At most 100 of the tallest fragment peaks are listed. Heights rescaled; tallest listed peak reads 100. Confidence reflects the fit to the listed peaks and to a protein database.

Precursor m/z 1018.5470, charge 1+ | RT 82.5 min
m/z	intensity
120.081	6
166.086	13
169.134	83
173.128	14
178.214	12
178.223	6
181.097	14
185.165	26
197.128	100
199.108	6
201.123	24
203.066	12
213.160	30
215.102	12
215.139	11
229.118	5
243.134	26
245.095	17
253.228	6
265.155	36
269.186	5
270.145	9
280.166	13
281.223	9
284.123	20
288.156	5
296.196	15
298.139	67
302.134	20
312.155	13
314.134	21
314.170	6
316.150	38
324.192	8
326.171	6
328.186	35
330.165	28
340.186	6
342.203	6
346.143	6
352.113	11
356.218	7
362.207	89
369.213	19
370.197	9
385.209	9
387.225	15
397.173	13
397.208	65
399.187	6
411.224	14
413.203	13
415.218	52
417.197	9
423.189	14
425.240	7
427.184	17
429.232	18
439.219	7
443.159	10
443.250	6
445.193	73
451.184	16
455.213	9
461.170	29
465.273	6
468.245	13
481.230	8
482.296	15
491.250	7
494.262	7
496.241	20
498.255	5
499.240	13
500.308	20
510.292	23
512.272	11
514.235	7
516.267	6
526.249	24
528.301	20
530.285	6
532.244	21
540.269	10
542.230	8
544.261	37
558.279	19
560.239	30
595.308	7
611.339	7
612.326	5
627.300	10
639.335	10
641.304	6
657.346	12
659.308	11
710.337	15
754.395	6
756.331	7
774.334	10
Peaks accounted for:
120.081: imm F
166.086: y1
185.165: a2
213.160: b2
265.155: y2
284.123: VDS-H2O internal
298.139: DSL-H2O internal
302.134: VDS internal
312.155: SLE-H2O internal
316.150: DSL internal
326.171: EPV internal
328.186: b3
330.165: SLE internal
340.186: LEP internal
362.207: y3
387.225: a4
397.208: b4-H2O
415.218: b4
445.193: DSLE internal
491.250: y4
500.308: a5
510.292: b5-H2O
528.301: b5
639.335: b6-H2O
657.346: b6
754.395: b7
What it could be:
  IVDSLEPVF [98%]
Modifications: none
Elemental formula: C48H75N9O15
Share of listed intensity explained: 41%
Source protein: Periodic tryptophan protein 1 homolog (PWP1, Q13610)
Residues: 224-232
Organism: Homo sapiens
Neutral mass: 1017.540 Da
Likely also present: M(ox)PTDVVDLL (1+, m/z 1018.51): b2 245.095, b3 346.143, b4 461.170, b5 560.239, b6 659.308, b7 774.334

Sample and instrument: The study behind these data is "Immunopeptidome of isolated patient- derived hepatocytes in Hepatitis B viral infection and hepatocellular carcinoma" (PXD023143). The sample is from Homo sapiens. Sample conditions: extract: HLA-I bound peptides (immunoprecipitation). The samples were not digested with a protease. Mass spectrometer: Orbitrap Fusion Lumos. Fragmentation method: HCD.